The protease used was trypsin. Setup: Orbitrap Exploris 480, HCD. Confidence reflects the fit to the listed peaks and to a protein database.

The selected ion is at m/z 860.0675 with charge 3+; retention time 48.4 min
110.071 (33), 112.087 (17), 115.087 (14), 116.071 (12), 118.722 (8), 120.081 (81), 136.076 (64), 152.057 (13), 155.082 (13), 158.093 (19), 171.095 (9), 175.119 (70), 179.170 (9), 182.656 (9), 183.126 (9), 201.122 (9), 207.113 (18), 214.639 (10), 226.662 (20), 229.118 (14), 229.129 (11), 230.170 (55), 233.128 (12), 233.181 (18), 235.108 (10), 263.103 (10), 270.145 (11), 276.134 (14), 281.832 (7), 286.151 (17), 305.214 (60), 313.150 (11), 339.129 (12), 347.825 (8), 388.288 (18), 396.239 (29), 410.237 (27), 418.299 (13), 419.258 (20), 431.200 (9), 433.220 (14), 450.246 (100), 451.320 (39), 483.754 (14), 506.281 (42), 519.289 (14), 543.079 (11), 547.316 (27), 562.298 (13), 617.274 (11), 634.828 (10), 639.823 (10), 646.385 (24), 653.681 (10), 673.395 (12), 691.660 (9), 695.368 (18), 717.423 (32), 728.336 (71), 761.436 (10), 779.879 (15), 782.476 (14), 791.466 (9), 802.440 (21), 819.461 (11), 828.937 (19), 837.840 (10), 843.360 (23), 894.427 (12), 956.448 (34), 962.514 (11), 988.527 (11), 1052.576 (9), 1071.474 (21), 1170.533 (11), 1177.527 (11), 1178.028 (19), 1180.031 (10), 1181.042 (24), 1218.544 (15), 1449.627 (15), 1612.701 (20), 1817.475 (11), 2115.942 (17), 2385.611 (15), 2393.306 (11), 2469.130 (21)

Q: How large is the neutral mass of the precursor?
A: Result 2577.181 Da; calc: (m/z − 1.00728) × 3.

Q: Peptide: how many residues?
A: Residue count: 19.

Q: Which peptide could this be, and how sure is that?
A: [+304.2071]-RSAAEM[+15.9949]YGSSFDLDYDFQR
ID confidence: high

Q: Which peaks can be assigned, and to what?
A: 175.12: y1, 450.25: y3, 728.34: y5, 843.36: y6, 956.45: y7, 1071.47: y8, 1218.54: y9, 1449.63: y12, 1612.70: y13, 819.46: b5, 410.24: b5²⁺, 483.75: b6²⁺, 158.09: y1-NH3, 286.15: y2-NH3, 433.22: y3-NH3, 673.40: b4-NH3, 802.44: b5-NH3, 791.47: a5, 112.09: imm. R-NH3, 120.08: imm. F, 136.08: imm. Y, 305.21: whole tag

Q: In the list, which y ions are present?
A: y1, y3, y5, y6, y7, y8, y9, y12 and y13.

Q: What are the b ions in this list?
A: b5 and b6.